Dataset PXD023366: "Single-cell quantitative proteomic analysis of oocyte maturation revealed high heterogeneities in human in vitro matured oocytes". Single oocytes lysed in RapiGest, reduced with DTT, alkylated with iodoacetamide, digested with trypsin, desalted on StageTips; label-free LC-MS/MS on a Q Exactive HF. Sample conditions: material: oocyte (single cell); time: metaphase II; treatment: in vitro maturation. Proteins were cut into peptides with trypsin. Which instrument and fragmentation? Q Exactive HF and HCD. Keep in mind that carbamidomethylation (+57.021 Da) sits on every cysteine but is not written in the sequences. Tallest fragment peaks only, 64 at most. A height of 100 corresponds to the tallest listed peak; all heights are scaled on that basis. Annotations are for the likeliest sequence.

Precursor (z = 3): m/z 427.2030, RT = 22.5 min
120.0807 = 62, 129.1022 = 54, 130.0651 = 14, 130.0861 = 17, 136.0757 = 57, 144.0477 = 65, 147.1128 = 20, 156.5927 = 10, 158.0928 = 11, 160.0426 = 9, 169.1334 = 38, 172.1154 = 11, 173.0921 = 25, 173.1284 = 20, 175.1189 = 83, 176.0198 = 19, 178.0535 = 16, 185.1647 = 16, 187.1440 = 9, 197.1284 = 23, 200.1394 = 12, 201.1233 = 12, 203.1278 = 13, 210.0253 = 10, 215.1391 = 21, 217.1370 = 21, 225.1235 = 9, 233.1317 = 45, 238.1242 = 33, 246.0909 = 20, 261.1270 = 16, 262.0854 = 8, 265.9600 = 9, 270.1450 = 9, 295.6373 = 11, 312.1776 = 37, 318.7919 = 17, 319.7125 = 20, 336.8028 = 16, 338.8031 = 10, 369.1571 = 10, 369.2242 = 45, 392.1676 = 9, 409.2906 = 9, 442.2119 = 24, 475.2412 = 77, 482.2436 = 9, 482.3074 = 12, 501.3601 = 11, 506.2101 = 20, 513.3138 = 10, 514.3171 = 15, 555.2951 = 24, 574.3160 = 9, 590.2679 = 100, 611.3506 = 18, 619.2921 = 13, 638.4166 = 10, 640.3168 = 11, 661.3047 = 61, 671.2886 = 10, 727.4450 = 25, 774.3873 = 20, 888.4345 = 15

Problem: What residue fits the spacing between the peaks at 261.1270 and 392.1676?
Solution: It works out to 131.0406, which fits methionine (M) (residue mass 131.0405).

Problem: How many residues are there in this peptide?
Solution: It contains 10 residues.

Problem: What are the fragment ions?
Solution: y1 (175.1189), y2 (312.1776), y2(2+) (156.5927), y3 (475.2412), y3(2+) (238.1242), y4 (590.2679), y4(2+) (295.6373), y5 (661.3047), y6 (774.3873), y7 (888.4345), b2 (261.1270), b3 (392.1676), b4 (506.2101), b5 (619.2921), y1-17 (158.0928), b2-64 (197.1284), b4-64 (442.2119), b5-64 (555.2951), a2 (233.1317), int. MN (246.0909), immonium Y (136.0757)

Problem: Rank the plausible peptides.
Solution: M[+15.9949]IMNLADYHR
Posterior probability: 95%